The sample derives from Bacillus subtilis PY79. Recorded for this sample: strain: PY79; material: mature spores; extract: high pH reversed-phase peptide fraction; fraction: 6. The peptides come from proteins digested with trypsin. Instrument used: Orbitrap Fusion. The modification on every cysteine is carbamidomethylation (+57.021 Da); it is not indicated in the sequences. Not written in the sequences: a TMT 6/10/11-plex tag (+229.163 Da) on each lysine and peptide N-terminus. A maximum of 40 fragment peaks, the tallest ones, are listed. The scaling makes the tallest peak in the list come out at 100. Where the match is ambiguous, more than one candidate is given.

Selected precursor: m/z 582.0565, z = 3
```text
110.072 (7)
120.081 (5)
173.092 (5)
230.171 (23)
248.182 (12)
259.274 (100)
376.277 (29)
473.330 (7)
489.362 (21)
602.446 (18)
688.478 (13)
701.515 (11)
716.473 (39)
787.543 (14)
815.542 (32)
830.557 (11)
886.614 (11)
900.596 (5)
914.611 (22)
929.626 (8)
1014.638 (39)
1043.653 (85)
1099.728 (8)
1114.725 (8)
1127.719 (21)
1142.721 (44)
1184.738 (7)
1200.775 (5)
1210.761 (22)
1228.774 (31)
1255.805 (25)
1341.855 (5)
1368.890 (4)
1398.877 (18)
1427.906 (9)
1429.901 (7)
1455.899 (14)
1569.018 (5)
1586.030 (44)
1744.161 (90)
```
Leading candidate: KEVVEVLIK
Confidence: 0.99
Theoretical neutral mass: 1743.1478 Da
Precursor error: -0.1 ppm
Intensity explained: 58%
Source protein: Sulfate adenylyltransferase (sat, O34764)
Position in protein: 363-371
Fragment annotation:
cleaved tag 230.171
y1 376.277
y2 489.362
y3 602.446
a2 688.478
y4 701.515
b2 716.473
a3 787.543
b3 815.542
y5 830.557
a4 886.614
b4 914.611
y6 929.626
b5 1043.653
a6 1114.725
b6 1142.721
b7 1255.805
b8 1368.890
prec 1744.161